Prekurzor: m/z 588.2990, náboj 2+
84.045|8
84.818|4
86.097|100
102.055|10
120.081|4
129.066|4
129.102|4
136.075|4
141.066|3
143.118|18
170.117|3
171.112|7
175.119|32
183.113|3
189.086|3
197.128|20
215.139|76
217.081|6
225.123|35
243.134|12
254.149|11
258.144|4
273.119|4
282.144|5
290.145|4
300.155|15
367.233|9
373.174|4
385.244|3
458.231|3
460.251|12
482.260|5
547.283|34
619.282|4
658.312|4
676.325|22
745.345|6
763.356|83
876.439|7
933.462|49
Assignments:
175.119 y1 +R
290.145 y2 +D
460.251 y4 +GL
547.283 y5 +S
676.325 y6 +E
763.356 y7 +S
876.439 y8 +L
933.462 y9 +G
243.134 b2 +EL
300.155 b3 +G
273.119 y2-NH3
658.312 y6-H2O
745.345 y7-H2O
373.174 y7-H2O^2+
458.231 y9-H2O^2+
225.123 b2-H2O
282.144 b3-H2O
482.260 b5-H2O
102.055 a1
215.139 a2
143.118 int LG-CO
171.112 int LG
189.086 int SE-CO
217.081 int SE
258.144 int GLS
84.045 imm E-H2O
86.097 imm L/I
Best match: ELGLSESGLDR
Est. probability: 99%
Next best: none
Calculated mass: 1174.5830 Da
Error: +0.4 ppm
Intensity explained: 88%
Backbone bonds with an ion: 8 of 10
Protein: Ribosome-binding ATPase YchF (ychF, A3DDT2)
Protein's organism: Acetivibrio thermocellus
Stretches of unproven order: E1-L2, G8-L9

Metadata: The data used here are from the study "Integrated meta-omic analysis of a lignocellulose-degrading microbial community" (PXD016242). Experimental condition: organism: SEM1b microbial consortium (Ruminiclostridium thermocellum, Coprothermobacter proteolyticus, Methanothermobacter thermautotrophicus and others); material: cells from culture; medium: spruce cellulose medium; time: 13 h. The digestion used trypsin. Acquisition: HCD on Q Exactive.